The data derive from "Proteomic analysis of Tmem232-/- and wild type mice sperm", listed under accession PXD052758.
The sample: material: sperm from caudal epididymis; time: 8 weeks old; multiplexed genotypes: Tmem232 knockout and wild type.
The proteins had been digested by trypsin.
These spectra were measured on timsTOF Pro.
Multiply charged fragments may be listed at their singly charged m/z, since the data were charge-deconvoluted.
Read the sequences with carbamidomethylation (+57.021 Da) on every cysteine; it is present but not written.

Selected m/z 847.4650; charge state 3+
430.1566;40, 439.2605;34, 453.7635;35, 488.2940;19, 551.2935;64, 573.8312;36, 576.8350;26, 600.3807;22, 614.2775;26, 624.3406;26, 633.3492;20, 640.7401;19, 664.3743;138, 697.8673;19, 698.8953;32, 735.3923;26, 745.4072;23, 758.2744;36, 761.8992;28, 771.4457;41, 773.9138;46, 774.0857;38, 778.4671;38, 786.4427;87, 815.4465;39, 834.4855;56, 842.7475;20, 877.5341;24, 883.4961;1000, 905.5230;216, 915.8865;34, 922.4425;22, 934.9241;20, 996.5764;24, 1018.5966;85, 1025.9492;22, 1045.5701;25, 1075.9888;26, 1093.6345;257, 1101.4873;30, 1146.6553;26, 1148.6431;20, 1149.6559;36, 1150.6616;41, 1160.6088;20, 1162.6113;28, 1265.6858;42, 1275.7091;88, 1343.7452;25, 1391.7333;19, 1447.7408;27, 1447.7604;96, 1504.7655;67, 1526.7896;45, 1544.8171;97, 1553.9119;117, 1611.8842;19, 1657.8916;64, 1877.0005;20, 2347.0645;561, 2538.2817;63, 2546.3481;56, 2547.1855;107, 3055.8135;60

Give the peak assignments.
600.3807 = y(5); 786.4427 = y(7); 883.4961 = y(8); 996.5764 = y(9); 1093.6345 = y(10); 1150.6616 = y(11); 1265.6858 = y(12); 633.3492 = y(12)(2+); 697.8673 = y(13)(2+); 761.8992 = y(14)(2+); 1877.0005 = y(18); 551.2935 = b(6); 664.3743 = b(7); 834.4855 = b(9); 905.5230 = b(10); 1018.5966 = b(11); 1146.6553 = b(12); 573.8312 = b(12)(2+); 1275.7091 = b(13); 1447.7604 = b(15); 1544.8171 = b(16); 1657.8916 = b(17); 624.3406 = y(12)-H2O(2+); 1504.7655 = y(14)-H2O; 1526.7896 = b(16)-H2O; 430.1566 = QEDG internal

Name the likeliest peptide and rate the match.
AATHGLILGALQEDGPLPGELAQLR
Confidence: 0.99